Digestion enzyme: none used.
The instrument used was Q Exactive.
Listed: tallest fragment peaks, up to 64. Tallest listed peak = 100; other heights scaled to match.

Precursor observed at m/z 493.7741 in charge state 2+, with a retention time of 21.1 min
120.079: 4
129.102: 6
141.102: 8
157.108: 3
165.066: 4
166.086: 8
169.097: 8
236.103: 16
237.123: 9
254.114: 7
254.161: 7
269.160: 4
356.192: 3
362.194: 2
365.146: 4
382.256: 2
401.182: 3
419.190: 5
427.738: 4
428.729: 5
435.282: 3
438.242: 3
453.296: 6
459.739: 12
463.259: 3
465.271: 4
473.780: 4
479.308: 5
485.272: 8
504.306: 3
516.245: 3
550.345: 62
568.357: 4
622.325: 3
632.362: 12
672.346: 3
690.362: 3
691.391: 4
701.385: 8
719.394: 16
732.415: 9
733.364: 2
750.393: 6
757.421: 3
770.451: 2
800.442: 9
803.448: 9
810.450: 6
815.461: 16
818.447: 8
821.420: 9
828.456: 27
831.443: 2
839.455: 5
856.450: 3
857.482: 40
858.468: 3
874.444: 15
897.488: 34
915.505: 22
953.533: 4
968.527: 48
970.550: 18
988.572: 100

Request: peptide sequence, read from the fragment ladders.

A precursor at m/z 493.7741 with charge 2+ means a neutral mass of 985.534 Da.

y ions, from the C-terminus, starting at water plus a proton (19.018):
y1 166.086: +147.068 = F
y2 237.123: +71.037 = A
y? 690.362: +453.239 = a gap (residues unknown)
y? 818.447: +128.085 = K
y? 915.505: +97.058 = P
What is left from the last y ion to MH+: 71.04 = A

b ladder, read from the N-terminal end, beginning with a proton (1.007):
b2 169.097: +168.090 = possibly A + P
b4 453.296: +284.199 = possibly K + R

The complement of y 690.362 lies 156.11 from b 453.296: R
The complement of y 237.123 lies 297.13 from b 453.296: a gap (residues unknown)

From these steps alone: APKR<gap 297.13>AF.

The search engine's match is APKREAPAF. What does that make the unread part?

- EAP: calculated 297.132, observed 297.13
Calculated mass 985.535 Da; observed 985.534 Da.

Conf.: 0.99
Ion assignments:
F immonium: 120.08
a(2): 141.10
y(1): 166.09
b(2): 169.10
y(2): 237.12
internal-PKR: 382.26
b(4)-H2O: 435.28
b(4): 453.30
y(5)-H2O: 516.25
y(6)-H2O: 672.35
y(6): 690.36
b(7)-H2O: 732.42
y(7)-H2O: 800.44
b(8)-H2O: 803.45
y(7): 818.45
y(8)-H2O: 897.49
y(8): 915.51